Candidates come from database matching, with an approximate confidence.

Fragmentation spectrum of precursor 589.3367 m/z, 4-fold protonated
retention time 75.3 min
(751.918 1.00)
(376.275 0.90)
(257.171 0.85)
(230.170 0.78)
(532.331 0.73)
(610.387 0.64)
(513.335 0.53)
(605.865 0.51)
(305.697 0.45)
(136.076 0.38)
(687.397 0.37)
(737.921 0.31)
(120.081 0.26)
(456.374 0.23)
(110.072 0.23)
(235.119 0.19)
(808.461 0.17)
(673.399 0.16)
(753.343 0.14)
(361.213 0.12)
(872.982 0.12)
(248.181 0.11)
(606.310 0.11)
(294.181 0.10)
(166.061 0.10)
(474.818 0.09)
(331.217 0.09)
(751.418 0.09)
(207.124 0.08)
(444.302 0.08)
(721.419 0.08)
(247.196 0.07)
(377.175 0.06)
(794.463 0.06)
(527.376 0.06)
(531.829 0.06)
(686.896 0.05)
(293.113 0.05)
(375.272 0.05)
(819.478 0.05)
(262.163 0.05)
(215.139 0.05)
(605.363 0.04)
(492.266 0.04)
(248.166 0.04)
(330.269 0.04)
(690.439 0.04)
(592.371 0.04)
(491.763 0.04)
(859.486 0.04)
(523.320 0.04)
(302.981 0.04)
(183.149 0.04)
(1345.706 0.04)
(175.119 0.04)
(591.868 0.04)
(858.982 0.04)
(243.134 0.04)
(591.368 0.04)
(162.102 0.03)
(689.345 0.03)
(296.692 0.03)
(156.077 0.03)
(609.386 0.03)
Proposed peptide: (tmt)-TIFK(tmt)DFYELEPHK(tmt) 99%
Modifications: a TMT 6/10/11-plex tag on the N-terminus, a TMT 6/10/11-plex tag on K4 and a TMT 6/10/11-plex tag on K13; Calculated mass: 2353.3291 Da; Precursor mass error: -4.8 ppm; Explained intensity: 77%; Bonds covered: 12 of 12
Peaks accounted for: {"110.072": "imm H", "120.081": "imm F", "136.076": "imm Y", "207.124": "internal-PH-CO", "215.139": "internal-EL-CO", "230.170": "tag ion", "235.119": "internal-PH", "243.134": "internal-EL", "257.171": "y2 2+", "293.113": "internal-YE", "305.697": "y3 2+", "331.217": "b1", "361.213": "y4-H2O 2+", "376.275": "y1", "444.302": "b2", "474.818": "b4 2+", "513.335": "y2", "532.331": "b5 2+", "591.368": "b3", "605.865": "b6 2+", "610.387": "y3", "687.397": "b7 2+", "721.419": "y4-H2O", "751.918": "b8 2+", "808.461": "b9 2+", "872.982": "b10 2+"}

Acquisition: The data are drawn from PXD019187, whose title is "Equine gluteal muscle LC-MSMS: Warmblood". The specimen is from Equus caballus. Conditions of this sample: strain: Warmblood; material: gluteus medius muscle; mixed groups: myofibrillar myopathy and control horses in one TMT10 set; extract: RIPA buffer protein extract, tryptic peptides. Enzyme used for proteolysis: trypsin. The spectra were recorded on Q Exactive HF.